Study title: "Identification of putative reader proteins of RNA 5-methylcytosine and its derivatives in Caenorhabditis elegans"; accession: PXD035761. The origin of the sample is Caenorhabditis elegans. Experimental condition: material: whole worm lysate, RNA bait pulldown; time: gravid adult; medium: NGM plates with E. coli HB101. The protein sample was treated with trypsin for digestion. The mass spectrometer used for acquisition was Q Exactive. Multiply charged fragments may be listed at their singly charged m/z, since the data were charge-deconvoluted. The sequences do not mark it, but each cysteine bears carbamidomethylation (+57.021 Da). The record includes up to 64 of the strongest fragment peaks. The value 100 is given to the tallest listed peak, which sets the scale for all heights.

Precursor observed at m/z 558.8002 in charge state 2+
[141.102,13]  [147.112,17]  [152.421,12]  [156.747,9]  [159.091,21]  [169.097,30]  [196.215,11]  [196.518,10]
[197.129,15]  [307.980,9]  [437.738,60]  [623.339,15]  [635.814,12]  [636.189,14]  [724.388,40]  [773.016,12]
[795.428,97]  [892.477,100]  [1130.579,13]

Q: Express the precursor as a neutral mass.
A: 1115.586 Da [(m/z − 1.00728) × 2].

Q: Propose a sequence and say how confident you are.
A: [-17.0265]-QLPATSFLEK
Posterior probability: 0.99
Alternative assignments: n/a

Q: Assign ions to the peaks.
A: internal PA-CO at 141.102, y1 at 147.112, internal PA at 169.097, a2 at 197.129, y8-H2O(2+) at 437.738, y5 at 623.339, y6 at 724.388, y7 at 795.428, y8 at 892.477